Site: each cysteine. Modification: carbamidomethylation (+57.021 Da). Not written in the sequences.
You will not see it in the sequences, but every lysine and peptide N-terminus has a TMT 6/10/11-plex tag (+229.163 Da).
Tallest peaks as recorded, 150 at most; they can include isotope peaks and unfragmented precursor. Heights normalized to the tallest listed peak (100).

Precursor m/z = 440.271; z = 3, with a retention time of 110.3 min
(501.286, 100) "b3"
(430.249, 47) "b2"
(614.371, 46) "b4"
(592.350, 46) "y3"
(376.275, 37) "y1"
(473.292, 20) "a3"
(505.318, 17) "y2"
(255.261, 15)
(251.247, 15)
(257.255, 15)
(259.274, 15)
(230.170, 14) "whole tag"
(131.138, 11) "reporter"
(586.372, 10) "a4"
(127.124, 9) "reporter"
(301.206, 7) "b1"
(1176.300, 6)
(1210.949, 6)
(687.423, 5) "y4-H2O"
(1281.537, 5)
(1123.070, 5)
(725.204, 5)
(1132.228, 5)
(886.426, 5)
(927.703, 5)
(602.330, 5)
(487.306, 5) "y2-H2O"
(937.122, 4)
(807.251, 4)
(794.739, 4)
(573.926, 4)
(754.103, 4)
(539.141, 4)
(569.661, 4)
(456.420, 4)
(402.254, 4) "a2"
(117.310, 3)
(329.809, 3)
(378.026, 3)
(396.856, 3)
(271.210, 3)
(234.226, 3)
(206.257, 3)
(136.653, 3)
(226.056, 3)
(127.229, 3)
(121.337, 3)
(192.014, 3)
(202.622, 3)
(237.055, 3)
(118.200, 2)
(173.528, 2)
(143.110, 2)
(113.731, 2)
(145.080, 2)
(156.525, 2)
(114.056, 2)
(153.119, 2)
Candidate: AEALLSEK, 0.99
Molecular formula: C53[13C]8H105N11[15N]2O18; Monoisotopic mass: 1317.7910 Da; Residues the ladder does not order: none

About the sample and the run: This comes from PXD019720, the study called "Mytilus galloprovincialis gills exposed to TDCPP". Sample origin: Mytilus galloprovincialis. Experimental condition: run type: fraction series; material: gills; mixed conditions: control, solvent control (acetone) and TDCPP 10 µg/L at 7 and 28 days; extract: high pH reversed-phase peptide fraction; fraction: fraction 4. Cleaved with trypsin. Instrument = LTQ Orbitrap Elite.